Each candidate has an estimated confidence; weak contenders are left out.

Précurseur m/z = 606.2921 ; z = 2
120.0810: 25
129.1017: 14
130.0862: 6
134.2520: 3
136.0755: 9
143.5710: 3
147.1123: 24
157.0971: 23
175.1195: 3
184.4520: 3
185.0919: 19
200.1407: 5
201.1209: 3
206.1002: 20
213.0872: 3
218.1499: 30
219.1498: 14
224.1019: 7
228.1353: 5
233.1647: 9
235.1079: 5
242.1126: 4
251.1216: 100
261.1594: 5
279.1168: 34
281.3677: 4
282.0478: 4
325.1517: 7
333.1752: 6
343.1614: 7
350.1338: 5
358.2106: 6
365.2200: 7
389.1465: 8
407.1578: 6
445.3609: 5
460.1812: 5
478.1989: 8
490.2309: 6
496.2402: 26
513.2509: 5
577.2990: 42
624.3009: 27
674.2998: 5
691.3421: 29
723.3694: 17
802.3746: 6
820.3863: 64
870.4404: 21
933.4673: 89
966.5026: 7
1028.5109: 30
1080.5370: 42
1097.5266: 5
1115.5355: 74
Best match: MFIENPDAFK [0.95]
Elemental formula: C56H82N12O16S; Precursor error: +0.3 ppm; Protein's organism: Trichoplusia ni
Peak annotations:
imm(F): 120.08
y1-H2O: 129.10
y1-NH3: 130.09
y1: 147.11
internal PD-CO: 185.09
internal PD: 213.09
internal FI-CO: 233.16
a2: 251.12
internal FI: 261.16
b2: 279.12
y3: 365.22
y5: 577.30
y6: 691.34
y7-H2O: 802.37
y7: 820.39
y8: 933.47
y9: 1080.54

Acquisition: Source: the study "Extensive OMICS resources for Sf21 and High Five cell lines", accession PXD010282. The study covers Spodoptera frugiperda and Trichoplusia ni. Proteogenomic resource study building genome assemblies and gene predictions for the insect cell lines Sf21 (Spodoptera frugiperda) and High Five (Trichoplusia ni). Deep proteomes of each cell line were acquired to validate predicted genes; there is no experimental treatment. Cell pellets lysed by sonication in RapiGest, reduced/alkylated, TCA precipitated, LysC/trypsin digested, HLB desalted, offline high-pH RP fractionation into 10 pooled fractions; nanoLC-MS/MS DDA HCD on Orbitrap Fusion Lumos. The sample: strain: High Five; material: cells; extract: tryptic peptides, high pH reversed-phase prefractionated; method: MaxQuant Andromeda peak list, HCD FTMS. Enzymatic digestion was performed using trypsin. Peaks come from MaxQuant's processed lists, in which most multiply charged fragments are given as 1+.